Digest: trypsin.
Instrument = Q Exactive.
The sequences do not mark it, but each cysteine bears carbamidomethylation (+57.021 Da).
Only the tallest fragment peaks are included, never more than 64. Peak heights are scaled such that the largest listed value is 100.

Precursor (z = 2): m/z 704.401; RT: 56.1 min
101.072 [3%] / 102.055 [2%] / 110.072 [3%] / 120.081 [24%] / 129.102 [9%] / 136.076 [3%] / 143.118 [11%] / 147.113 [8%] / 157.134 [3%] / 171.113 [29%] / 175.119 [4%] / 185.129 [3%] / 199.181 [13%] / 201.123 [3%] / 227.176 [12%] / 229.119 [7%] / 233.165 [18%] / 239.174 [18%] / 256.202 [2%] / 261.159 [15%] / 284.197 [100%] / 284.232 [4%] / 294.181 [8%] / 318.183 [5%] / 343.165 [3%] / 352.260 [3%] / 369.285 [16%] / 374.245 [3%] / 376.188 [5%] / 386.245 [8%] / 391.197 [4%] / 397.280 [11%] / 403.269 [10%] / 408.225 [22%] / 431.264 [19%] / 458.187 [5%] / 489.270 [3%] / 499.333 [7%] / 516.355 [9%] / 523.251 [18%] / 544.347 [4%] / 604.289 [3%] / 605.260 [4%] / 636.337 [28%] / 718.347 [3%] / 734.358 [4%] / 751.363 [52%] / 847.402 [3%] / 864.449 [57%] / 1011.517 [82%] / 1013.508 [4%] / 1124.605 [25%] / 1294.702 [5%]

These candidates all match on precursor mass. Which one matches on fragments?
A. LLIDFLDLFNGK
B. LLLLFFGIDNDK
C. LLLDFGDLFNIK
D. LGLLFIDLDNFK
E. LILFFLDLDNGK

Result: D, LGLLFIDLDNFK.

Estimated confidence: 99%
Peaks accounted for: 147.113 is y1, 294.181 is y2, 408.225 is y3, 523.251 is y4, 636.337 is y5, 751.363 is y6, 376.188 is y6++, 864.449 is y7, 1011.517 is y8, 1124.605 is y9, 1294.702 is y11, 171.113 is b2, 284.197 is b3, 397.280 is b4, 544.347 is b5, 129.102 is y1-H2O, 391.197 is y3-NH3, 143.118 is a2, 256.202 is a3, 369.285 is a4, 516.355 is a5, 199.181 is internal-LL-CO, 201.123 is internal-ID-CO, 227.176 is internal-LL, 229.119 is internal-ID, 233.165 is internal-LF-CO, 261.159 is internal-LF, 343.165 is internal-LDN, 374.245 is internal-LLF, 431.264 is internal-GLLF, 458.187 is internal-DLDN, 489.270 is internal-LFID, 120.081 is immonium F